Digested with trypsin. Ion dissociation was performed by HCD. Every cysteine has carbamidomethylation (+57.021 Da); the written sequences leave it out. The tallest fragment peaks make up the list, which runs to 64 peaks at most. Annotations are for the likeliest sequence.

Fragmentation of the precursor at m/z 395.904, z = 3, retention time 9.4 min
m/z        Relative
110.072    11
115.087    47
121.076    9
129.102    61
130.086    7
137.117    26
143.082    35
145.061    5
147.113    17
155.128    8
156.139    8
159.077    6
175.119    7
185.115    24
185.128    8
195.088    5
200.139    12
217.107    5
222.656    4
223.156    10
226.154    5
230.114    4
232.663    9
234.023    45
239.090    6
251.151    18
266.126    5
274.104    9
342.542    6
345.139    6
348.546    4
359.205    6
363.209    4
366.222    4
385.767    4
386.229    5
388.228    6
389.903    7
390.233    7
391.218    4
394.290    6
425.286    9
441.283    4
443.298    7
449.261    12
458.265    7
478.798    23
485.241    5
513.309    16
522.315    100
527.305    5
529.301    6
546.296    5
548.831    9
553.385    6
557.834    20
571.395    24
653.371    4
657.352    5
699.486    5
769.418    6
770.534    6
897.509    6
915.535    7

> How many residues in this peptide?
Peptide length = 12 residues.

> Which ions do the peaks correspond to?
522.315 y10++ | 129.102 y1-H2O | 115.087 a2 | 143.082 b2 | 571.395 y5 | 478.798 y9++ | 557.834 y11++ | 147.113 y1 | 513.309 y10-H2O++ | 200.139 int. AK | 425.286 int. AKPK | 274.104 int. SGE | 548.831 y11-H2O++ | 389.903 prec-H2O+++ | 130.086 y1-NH3 | 390.233 prec-NH3+++ | 345.139 int. ASGE | 770.534 y7 | 159.077 int. AS | 145.061 int. SG | 226.154 int. KP | 699.486 y6 | 348.546 y10+++ | 385.767 y7++ | 230.114 b3 | 441.283 y8-H2O++

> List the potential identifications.
1) AASGEAKPKAKK (0.98)